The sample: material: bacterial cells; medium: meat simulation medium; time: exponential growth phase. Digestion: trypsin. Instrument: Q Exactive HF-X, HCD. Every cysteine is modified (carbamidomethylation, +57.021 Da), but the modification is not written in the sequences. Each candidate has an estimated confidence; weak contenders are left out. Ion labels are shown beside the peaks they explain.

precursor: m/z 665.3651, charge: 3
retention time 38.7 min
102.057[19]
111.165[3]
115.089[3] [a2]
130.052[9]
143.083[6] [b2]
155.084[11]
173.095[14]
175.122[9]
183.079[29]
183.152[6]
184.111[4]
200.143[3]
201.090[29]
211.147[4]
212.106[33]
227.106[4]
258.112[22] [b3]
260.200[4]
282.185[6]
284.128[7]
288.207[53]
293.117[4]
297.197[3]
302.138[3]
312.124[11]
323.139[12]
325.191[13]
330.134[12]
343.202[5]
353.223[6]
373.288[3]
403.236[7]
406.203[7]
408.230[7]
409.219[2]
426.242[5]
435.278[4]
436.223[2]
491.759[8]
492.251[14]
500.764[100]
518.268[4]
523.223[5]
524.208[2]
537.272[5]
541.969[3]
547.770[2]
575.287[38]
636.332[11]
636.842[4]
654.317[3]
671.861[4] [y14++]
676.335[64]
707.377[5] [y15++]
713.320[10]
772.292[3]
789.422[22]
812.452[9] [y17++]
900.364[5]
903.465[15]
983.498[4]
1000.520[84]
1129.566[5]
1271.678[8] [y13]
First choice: AADLPIAAPSANTSGKPSPTK [probable, 90%]
Formula: C86H144N24O30
Explained intensity: 7%
Backbone bonds with an ion: 6 of 20
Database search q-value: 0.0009
Probable second peptide in the scan: EAEPNLTGDDIR/2 at m/z 665.33, with y1 = 175.122, b2 = 201.090, y2 = 288.207, b3 = 330.134, y3 = 403.236, y4 = 518.268, y5 = 575.287, b6 = 654.317, y6 = 676.335, y7 = 789.422, y8 = 903.465, y9 = 1000.520, y10 = 1129.566